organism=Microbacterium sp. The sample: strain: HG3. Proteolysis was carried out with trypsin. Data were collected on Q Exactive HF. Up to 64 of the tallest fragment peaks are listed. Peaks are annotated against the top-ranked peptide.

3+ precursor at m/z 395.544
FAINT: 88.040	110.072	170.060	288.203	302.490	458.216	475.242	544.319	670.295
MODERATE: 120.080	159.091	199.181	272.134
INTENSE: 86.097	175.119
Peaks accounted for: 175.12: y1 +R, 288.20: y2 +I, 272.13: b2 +DR, 458.22: b3 +W, 670.30: b5 +PD, 88.04: a1, 86.10: immonium L/I, 159.09: immonium W
Leading candidate: DRWPDQVIR [confident, 99%]
Modified residues: none | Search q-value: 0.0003